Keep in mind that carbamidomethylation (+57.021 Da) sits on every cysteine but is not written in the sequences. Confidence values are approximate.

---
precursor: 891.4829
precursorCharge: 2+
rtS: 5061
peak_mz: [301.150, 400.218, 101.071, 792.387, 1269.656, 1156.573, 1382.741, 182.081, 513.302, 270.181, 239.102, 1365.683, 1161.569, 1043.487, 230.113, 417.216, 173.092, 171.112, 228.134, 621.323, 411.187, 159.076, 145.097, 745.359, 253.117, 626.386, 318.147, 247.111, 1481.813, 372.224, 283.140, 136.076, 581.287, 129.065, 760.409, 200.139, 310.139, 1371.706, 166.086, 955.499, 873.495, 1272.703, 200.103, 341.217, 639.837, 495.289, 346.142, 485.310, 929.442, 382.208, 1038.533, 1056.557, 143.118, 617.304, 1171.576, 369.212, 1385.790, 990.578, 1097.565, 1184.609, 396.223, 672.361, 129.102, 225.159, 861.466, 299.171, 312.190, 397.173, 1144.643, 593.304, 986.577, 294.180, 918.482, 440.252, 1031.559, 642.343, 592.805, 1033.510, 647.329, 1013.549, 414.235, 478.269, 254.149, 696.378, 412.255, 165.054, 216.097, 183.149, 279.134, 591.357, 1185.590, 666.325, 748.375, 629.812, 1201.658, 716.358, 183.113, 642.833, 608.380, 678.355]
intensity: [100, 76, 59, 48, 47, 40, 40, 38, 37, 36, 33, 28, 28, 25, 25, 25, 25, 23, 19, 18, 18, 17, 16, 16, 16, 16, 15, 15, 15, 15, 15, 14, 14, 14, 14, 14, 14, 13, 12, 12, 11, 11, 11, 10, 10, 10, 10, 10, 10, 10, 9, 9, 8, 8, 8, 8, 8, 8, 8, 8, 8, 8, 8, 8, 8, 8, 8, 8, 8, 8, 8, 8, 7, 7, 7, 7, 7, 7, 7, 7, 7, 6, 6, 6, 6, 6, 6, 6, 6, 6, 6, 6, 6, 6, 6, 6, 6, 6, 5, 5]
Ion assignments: 301.150: b3, 400.218: b4, 101.071: imm Q, 792.387: y8, 1269.656: y12, 1156.573: y11, 1382.741: y13, 182.081: y1, 513.302: b5, 239.102: y2, 1043.487: y10, 173.092: b2, 228.134: internal QV, 159.076: internal SA, 145.097: a2, 626.386: b6, 1481.813: y14, 372.224: a4, 283.140: b3-H2O, 136.076: imm Y, 129.065: internal AG, 200.139: internal QV-CO, 310.139: y3, 1272.703: b12, 200.103: internal AQ, 341.217: internal QVI, 495.289: b5-H2O, 485.310: a5, 929.442: y9, 382.208: b4-H2O, 1385.790: b13, 990.578: b9, 396.223: internal PGQI, 299.171: internal AQV, 397.173: y4, 1144.643: b11, 412.255: internal AQVI, 216.097: internal SAG, 608.380: b6-H2O
Top candidate: TAQVIILNHPGQISAGY
Match probability: 99%
Chemical formula: C80H128N22O24; Precursor mass error: +2.3 ppm; Intensity explained: 58%; Bonds covered: 14 of 16; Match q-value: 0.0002; Observed mass: 1780.951 Da
Probably mixed in: VAVM[Oxidation]PPHIGDQPLTGAY [z=2] - 171.112: b2, 253.117: y2, 270.181: b3, 411.187: y4, 417.216: b4, 621.323: y6, 748.375: b7, 861.466: b8, 918.482: b9, 1033.510: b10, 1161.569: b11, 1171.576: y11, 1365.683: y13, 1371.706: b13

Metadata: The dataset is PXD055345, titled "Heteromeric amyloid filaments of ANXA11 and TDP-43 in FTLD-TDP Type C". Species of origin: Homo sapiens. Conditions of this sample: material: prefrontal cortex, sarkosyl-insoluble filament extract; clinical group: FTLD-TDP type C; extract: sarkosyl-insoluble, chymotrypsin digest; fraction: 4. The digest was prepared with chymotrypsin. The spectra come from Q Exactive Plus, and fragmentation was by HCD.